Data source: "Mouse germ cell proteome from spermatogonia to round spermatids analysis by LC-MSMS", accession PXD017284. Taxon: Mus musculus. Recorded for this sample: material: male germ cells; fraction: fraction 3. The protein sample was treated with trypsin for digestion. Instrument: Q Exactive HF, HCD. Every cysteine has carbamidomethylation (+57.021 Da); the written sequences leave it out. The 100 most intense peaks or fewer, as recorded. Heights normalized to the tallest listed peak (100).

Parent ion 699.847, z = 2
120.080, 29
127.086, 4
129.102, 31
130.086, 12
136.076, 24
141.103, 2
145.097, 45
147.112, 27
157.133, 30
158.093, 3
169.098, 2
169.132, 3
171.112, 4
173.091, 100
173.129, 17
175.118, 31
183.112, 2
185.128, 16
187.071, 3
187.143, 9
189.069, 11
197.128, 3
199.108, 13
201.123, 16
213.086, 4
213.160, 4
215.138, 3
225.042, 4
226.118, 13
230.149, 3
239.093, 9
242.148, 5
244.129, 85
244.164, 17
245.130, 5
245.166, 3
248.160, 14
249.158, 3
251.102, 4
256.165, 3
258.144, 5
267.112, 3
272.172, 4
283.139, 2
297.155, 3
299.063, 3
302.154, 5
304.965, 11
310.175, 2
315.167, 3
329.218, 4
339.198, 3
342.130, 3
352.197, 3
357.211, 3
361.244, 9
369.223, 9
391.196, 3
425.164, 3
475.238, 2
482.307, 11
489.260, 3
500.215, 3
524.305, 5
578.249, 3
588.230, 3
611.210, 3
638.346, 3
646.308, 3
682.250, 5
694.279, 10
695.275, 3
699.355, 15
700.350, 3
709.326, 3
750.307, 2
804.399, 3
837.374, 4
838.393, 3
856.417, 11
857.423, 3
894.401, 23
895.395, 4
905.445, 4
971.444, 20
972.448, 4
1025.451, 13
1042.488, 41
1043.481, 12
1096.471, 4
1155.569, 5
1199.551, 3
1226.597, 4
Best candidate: TAAIAN[+0.9840]SMNYLTK
Est. probability: 0.99
Share of listed intensity explained: 59%; Backbone bonds with an ion: 10 of 12; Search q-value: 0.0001; From protein: UDP-glucose:glycoprotein glucosyltransferase 1 (Uggt1, Q6P5E4); Position in protein: 732-744; Precursor neutral mass: 1397.679 Da; Order taken from the database: T1-A2, S7-M8
Ions assigned: y1-H2O (129.102), y1-NH3 (130.086), Y immonium (136.076), a2 (145.097), y1 (147.112), int(AI-CO) (157.133), b2 (173.091), int(AI) (185.128), int(AN[+0.9840]) (187.071), int(LT-CO) (187.143), int(LT-H2O) (197.128), int(LT) (215.138), b3-H2O (226.118), y2-H2O (230.149), b3 (244.129), b3 iso1 (245.130), y2 (248.160), int(AAI) (256.165), a4 (329.218), b4-H2O (339.198), b4 (357.211), y3 (361.244), int(NYL) (391.196), y4 (524.305), y5 (638.346), y7 (856.417), y7 iso1 (857.423), y8 (971.444), y8 iso1 (972.448), y9-NH3 (1025.451), y9 (1042.488), y10 (1155.569), y11 (1226.597)